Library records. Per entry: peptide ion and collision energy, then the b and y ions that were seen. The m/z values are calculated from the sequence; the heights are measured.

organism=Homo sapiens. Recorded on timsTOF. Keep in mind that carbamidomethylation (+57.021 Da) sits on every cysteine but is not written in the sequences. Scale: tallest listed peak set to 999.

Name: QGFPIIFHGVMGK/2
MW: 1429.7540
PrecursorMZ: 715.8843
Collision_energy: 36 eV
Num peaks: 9
333.156 715 b3
335.175 775 y3
491.265 999 y5
543.293 655 b5
628.324 353 y6
656.377 612 b6
888.476 723 y8
1096.594 474 b10
1098.613 766 y10

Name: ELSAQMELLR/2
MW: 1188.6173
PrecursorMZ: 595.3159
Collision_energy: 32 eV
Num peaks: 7
288.203 341 y2
330.166 394 b3
529.262 279 b5
530.330 351 y4
661.370 259 y5
860.466 298 y7
947.498 999 y8

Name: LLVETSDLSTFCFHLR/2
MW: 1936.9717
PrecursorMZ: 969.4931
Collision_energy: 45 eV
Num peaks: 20
227.175 999 b2
288.203 658 y2
326.244 341 b3
425.262 593 y3
455.286 731 b4
572.330 390 y4
643.366 577 b6
732.361 682 y5
758.393 828 b7
871.477 658 b8
879.429 731 y6
958.509 366 b9
980.477 544 y7
1059.557 300 b10
1067.509 398 y8
1180.593 406 y9
1295.620 292 y10
1382.652 422 y11
1483.700 235 y12
1612.742 292 y13

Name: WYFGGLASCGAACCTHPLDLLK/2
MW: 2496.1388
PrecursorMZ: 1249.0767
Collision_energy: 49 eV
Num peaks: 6
373.281 779 y3
698.445 337 y6
795.382 453 b7
1042.445 558 b9
1241.541 999 b12
1615.739 407 y14

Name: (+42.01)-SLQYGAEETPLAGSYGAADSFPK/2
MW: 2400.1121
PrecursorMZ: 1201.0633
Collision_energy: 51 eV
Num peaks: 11
244.166 834 y2
371.193 530 b3
534.256 999 b4
662.314 321 b6
664.330 434 y6
791.357 321 b7
792.389 660 y8
920.400 669 b8
1021.447 634 b9
1170.543 530 y12
1380.679 408 y14

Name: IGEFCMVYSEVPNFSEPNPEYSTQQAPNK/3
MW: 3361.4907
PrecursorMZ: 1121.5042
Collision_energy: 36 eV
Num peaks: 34
300.155 248 b3
358.208 459 y3
429.246 182 y4
518.757 236 y9^2+
557.304 206 y5
631.804 638 y11^2+
685.363 78 y6
737.352 999 y13^2+
738.295 179 b6
786.410 107 y7
801.873 286 y14^2+
837.363 382 b7
845.389 242 y15^2+
873.442 265 y8
918.924 280 y16^2+
975.945 200 y17^2+
1000.427 188 b8
1024.471 883 y18^2+
1036.506 167 y9
1074.006 337 y19^2+
1087.459 206 b9
1138.527 194 y20^2+
1165.548 95 y10
1182.043 242 y21^2+
1216.501 131 b10
1262.601 86 y11
1263.575 283 y22^2+
1315.570 292 b11
1376.644 200 y12
1378.629 155 y24^2+
1412.622 224 b12
1458.644 200 y25^2+
1473.697 250 y13
1673.734 230 b14

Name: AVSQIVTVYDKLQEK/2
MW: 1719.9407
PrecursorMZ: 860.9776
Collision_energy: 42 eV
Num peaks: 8
404.214 999 y3
499.287 842 b5
598.356 362 b6
699.404 725 b7
923.483 803 y7
1022.552 558 y8
1123.599 656 y9
1222.668 715 y10

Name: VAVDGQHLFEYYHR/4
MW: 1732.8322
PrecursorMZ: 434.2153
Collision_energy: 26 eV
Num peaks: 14
312.178 440 y2
319.656 296 y4^2+
442.230 553 b5
475.241 202 y3
582.783 376 y8^2+
638.305 652 y4
646.812 334 y9^2+
675.323 405 y10^2+
732.836 780 y11^2+
767.347 768 y5
782.371 225 y12^2+
914.416 999 y6
1027.500 511 y7
1164.558 299 y8

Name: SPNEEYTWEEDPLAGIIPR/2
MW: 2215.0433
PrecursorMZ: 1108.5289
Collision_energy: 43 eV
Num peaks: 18
272.172 528 y2
385.256 390 y3
428.178 352 b4
555.361 314 y5
557.220 999 b5
626.398 597 y6
720.284 754 b6
821.331 698 b7
836.535 402 y8
951.562 446 y9
1007.411 358 b8
1080.605 251 y10
1136.453 434 b9
1209.647 207 y11
1380.523 220 b11
1395.727 289 y12
1659.838 427 y14
1661.697 540 b14

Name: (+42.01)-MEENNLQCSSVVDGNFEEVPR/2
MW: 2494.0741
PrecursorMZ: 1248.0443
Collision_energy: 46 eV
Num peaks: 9
272.172 999 y2
629.325 577 y5
773.313 741 b6
776.394 690 y6
1062.485 711 y9
1148.435 515 b9
1161.553 381 y10
1260.622 474 y11
1594.717 474 y14

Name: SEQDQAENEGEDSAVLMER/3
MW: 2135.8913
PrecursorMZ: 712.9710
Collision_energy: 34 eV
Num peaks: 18
345.140 694 b3
435.202 473 y3
460.167 793 b4
548.286 831 y4
588.226 381 b5
647.354 999 y5
659.263 823 b6
675.304 976 y12^2+
718.392 336 y6
788.306 526 b7
805.424 900 y7
920.451 267 y8
1031.391 282 b9
1049.493 427 y9
1088.413 252 b10
1106.515 610 y10
1235.557 511 y11
1490.551 366 b14

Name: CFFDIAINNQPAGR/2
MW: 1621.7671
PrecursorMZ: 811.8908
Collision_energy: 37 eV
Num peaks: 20
232.140 123 y2
303.178 113 y3
308.106 246 b2
400.230 413 y4
455.175 321 b3
528.289 161 y5
570.202 999 b4
642.332 189 y6
683.286 241 b5
754.323 66 b6
756.375 163 y7
867.407 279 b7
869.459 579 y8
940.496 376 y9
981.450 106 b8
1053.580 128 y10
1095.493 102 b9
1168.607 80 y11
1223.551 104 b10
1315.675 83 y12

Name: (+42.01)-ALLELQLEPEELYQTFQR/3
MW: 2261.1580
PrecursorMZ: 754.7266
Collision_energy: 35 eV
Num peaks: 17
421.711 813 y6^2+
450.246 343 y3
469.266 494 b4
542.775 511 y8^2+
551.294 424 y4
582.350 273 b5
655.822 743 y10^2+
679.352 418 y5
710.408 389 b6
823.492 999 b7
840.915 465 y13^2+
842.416 302 y6
952.535 395 b8
955.500 331 y7
1084.542 360 y8
1307.673 192 b11
1310.638 314 y10

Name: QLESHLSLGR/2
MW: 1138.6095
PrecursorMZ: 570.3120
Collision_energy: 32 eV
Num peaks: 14
242.150 112 b2
345.224 173 y3
371.193 289 b3
432.257 525 y4
458.225 357 b4
545.341 955 y5
595.283 401 b5
682.399 750 y6
708.367 333 b6
769.432 999 y7
898.474 726 y8
908.484 437 b8
965.505 104 b9
1011.558 225 y9